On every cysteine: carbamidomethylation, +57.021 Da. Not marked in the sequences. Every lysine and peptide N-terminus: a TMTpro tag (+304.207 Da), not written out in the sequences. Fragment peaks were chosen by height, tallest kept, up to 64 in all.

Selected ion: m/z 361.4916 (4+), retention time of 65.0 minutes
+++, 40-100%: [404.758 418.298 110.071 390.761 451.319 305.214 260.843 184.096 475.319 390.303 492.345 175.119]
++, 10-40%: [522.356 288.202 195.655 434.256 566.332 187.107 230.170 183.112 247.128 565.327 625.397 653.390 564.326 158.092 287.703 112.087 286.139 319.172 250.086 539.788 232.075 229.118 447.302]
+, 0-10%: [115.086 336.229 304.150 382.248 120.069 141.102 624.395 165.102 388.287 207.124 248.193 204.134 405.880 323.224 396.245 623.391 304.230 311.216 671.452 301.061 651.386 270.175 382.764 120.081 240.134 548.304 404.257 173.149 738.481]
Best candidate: LRPHLAK (99%)
Modifications: only the fixed ones; Theoretical neutral mass: 1441.9378 Da; Mass error: -0.4 ppm; Intensity explained: 39%; Bonds covered: 6 of 6; Organism: Homo sapiens; Residues whose order the peaks leave open: none
Annotation: 451.319 y1; 522.356 y2; 418.298 b1; 287.703 b2^2; 671.452 b3; 336.229 b3^2; 404.758 b4^2; 270.175 b4^3; 396.245 b4-NH3^2; 390.303 a1; 110.071 imm(H); 112.087 imm(R-NH3); 305.214 tag ion

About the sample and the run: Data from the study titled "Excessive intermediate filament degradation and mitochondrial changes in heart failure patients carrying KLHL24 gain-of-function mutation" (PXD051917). Taxonomy: Homo sapiens. enzyme=trypsin. Instrument and fragmentation method: Orbitrap Exploris 480, HCD.